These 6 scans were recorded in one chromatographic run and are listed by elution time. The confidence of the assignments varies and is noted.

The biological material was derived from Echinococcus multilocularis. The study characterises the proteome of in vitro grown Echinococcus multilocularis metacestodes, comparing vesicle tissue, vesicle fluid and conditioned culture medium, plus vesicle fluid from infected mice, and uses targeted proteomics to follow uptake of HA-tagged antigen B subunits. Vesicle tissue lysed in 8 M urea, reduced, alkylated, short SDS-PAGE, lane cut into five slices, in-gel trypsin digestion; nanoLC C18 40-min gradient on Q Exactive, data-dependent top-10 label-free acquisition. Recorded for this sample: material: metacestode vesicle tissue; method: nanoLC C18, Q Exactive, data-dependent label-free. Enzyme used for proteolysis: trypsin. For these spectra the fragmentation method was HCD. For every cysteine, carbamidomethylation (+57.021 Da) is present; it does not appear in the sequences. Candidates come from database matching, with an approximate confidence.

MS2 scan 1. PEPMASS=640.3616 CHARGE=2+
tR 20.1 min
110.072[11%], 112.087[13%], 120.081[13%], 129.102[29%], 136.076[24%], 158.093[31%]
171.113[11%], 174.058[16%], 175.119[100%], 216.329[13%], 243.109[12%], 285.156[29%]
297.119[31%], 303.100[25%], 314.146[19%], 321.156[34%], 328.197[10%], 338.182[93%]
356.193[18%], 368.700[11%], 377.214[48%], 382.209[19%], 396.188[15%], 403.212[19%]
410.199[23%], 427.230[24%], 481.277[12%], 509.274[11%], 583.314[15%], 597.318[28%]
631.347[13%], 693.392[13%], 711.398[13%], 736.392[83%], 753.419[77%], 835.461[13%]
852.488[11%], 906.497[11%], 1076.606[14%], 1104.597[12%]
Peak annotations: none
Possible peptides: not identified
Part of the spectrum fits: LGNAAVPPRPMR (2+), giving b2 171.113, y1 175.119, b3 285.156, b4 356.193, y3 403.212, b5 427.230, y6 753.419, y7 852.488, b11 1104.597

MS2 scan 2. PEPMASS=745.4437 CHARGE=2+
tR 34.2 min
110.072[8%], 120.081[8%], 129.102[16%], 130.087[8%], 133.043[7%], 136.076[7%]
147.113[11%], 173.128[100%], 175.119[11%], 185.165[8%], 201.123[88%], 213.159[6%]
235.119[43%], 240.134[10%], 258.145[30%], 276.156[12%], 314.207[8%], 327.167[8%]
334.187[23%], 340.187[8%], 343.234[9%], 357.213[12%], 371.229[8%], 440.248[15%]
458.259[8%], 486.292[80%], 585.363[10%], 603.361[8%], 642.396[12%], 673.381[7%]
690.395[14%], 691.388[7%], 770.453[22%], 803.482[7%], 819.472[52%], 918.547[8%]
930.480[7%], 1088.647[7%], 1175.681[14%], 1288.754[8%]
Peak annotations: none
Possible peptides: unidentified
Part of the spectrum fits: TVISGLVPHVPIEK (2+), giving y1 147.113, b2 201.123, y2 276.156, b3 314.207, b5 458.259, y4 486.292, y5 585.363, y7 819.472, y10 1088.647, y11 1175.681, y12 1288.754

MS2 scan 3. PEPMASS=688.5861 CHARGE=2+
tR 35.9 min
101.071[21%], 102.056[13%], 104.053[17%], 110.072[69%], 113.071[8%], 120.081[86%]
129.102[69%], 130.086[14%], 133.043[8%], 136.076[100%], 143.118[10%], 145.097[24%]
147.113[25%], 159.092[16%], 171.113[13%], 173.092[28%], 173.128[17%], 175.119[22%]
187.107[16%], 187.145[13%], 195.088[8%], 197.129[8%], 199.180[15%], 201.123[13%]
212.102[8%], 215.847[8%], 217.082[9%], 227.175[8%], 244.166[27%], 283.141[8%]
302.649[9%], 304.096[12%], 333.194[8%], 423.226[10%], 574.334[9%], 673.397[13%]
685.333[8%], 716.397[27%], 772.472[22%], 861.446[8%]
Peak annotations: none
Possible peptides: unassigned

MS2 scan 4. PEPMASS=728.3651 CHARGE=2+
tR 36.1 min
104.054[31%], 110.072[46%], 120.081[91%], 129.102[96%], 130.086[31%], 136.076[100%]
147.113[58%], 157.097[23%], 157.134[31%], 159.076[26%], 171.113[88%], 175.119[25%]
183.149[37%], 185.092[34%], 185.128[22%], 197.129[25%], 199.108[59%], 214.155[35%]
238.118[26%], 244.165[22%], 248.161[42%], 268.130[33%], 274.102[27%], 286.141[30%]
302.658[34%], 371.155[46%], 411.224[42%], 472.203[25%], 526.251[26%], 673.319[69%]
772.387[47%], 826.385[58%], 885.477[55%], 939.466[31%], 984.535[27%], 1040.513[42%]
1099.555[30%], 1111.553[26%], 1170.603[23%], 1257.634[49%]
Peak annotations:
104.054	immonium M
120.081	immonium F
171.113	a2
175.119	y1
199.108	b2
268.130	b3-H2O
286.141	b3
1170.603	y9
1257.634	y10
Possible peptides:
1. TPSKMFSAM(ox)QRR [unlikely, 20%]
2. TPSKM(ox)FSAMQRR [unlikely, 15%]
3. PTSETIMYPAFAK [unlikely, 10%]

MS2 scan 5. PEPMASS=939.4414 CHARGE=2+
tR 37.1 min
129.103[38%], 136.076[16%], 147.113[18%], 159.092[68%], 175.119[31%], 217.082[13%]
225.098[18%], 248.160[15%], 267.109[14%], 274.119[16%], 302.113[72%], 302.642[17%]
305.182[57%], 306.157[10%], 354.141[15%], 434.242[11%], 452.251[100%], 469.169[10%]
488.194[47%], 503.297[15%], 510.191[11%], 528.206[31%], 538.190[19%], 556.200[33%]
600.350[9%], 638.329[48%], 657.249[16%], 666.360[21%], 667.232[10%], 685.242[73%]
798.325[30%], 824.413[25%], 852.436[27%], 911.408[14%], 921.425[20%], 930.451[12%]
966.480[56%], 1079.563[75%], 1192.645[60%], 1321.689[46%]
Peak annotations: none
Possible peptides: unassigned

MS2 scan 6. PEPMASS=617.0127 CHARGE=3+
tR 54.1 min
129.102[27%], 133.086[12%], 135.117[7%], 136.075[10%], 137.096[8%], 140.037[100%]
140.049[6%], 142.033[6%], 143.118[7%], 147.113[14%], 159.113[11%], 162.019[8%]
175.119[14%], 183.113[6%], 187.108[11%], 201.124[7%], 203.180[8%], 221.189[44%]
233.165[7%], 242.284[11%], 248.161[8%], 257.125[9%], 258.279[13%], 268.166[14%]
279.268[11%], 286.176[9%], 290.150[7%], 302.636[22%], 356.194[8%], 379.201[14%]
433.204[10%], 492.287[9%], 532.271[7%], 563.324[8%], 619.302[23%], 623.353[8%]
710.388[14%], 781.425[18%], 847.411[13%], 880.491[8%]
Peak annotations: none
Possible peptides: none found